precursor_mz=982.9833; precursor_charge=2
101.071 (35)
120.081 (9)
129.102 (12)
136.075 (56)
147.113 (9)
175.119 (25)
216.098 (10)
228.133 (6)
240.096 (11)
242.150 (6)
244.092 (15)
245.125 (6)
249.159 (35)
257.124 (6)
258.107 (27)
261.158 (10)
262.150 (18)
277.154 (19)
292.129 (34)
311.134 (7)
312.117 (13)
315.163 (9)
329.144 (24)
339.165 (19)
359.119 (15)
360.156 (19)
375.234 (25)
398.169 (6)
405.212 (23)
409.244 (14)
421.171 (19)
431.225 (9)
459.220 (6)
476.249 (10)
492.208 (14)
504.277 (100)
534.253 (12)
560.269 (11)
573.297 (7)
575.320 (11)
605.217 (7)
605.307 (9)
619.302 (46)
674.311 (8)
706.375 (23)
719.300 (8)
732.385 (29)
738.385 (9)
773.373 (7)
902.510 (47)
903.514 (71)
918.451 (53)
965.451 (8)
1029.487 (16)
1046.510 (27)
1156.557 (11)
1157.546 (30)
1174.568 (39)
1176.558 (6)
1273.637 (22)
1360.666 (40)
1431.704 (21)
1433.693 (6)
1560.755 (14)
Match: IYQEASVQQGELN(deam)ELSR
Confidence in the match: 0.99
Chemical formula: C83H133N23O32
Calculated monoisotopic mass: 1963.9487 Da
Intensity explained: 66%
Cleavages seen: 14 of 16
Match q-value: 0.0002
Precursor neutral mass: 1963.952 Da
Residues whose order the peaks leave open: I1-Y2, G10-E11
What each peak is:
imm Q 101.071
imm Y 136.075
y1 175.119
VQ internal 228.133
QE-H2O internal 240.096
y2-NH3 245.125
a2 249.159
QQ internal 257.124
QE internal 258.107
y2 262.150
b2 277.154
YQ internal 292.129
QEA-H2O internal 311.134
QEA internal 329.144
y3 375.234
b3 405.212
YQE internal 421.171
YQEA internal 492.208
y4 504.277
b4 534.253
y5 619.302
b6-H2O 674.311
y6 732.385
b7-H2O 773.373
y8 918.451
y9 1046.510
y10-H2O 1156.557
y10-NH3 1157.546
y10 1174.568
y11 1273.637
y12 1360.666
y13 1431.704
y14 1560.755

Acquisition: The sample was prepared from Drosophila melanogaster. The digestion used trypsin. Acquisition: HCD on Q Exactive.